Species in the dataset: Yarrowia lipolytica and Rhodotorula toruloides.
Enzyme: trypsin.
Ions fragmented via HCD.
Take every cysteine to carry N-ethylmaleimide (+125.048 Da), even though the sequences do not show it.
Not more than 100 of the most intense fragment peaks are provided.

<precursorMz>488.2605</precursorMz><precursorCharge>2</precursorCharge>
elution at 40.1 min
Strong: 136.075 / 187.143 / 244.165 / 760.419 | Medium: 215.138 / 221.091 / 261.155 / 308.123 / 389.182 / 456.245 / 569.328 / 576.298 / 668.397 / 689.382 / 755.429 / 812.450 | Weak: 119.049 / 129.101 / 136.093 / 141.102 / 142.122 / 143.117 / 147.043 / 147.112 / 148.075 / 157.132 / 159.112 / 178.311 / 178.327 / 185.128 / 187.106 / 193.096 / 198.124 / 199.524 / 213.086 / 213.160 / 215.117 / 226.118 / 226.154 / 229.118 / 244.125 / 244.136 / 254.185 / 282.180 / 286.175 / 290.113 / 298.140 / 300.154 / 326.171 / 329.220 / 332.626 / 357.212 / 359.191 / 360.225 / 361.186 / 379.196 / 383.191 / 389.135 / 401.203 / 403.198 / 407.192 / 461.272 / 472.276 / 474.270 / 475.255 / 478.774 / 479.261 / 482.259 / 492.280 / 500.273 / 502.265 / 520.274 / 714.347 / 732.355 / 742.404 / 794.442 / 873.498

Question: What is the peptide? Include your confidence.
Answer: YGSVIPDPK - near certain

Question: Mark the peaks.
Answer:
- y1-H2O, 129.101
- Imm-Y, 136.075
- y1, 147.112
- int SV-CO, 159.112
- int SV, 187.106
- a2, 193.096
- int PD, 213.086
- int VI, 213.160
- b2, 221.091
- y2-H2O, 226.154
- y2, 244.165
- b3-H2O, 290.113
- b3, 308.123
- int IPD, 326.171
- int GSVI, 357.212
- y3, 359.191
- a4, 379.196
- b4-H2O, 389.182
- b4, 407.192
- y4, 456.245
- a5, 492.280
- b5-H2O, 502.265
- b5, 520.274
- y5, 569.328
- y6, 668.397
- b7-H2O, 714.347
- b7, 732.355
- y7, 755.429
- y8-H2O, 794.442
- y8, 812.450
Probable second peptide in the scan: TLALDTVNK [z=2] - b2 215.138, y2 261.155, b3 286.175, y3 360.225, y4 461.272, y5 576.298, y6 689.382, y7 760.419, y8 873.498